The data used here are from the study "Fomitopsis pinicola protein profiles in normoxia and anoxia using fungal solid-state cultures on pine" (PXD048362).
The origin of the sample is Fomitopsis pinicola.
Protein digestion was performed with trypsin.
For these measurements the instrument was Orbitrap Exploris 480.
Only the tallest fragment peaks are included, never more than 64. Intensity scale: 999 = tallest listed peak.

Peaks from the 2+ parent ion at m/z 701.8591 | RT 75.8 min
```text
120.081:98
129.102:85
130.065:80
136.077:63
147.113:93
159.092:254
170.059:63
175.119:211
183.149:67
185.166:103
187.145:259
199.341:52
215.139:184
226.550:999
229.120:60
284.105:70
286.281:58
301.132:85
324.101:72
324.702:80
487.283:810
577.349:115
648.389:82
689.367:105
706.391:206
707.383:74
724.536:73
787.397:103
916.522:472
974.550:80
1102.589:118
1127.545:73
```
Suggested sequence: WNGEPLEGFVVR
Reliability: good
Next best: none in contention
Chemical formula: C65H95N17O18; Error: -0.3 ppm; Bonds covered: 5 of 11; Protein match: tRNA ligase (FOMPIDRAFT_1111366, S8ESC6); Protein positions: 300-311; Measured neutral mass: 1401.704 Da
Assignments: 120.081 imm. F; 159.092 imm. W; 175.119 y1; 284.105 b2-NH3; 301.132 b2; 577.349 y5; 689.367 y6-NH3; 706.391 y6; 916.522 y8; 1102.589 y10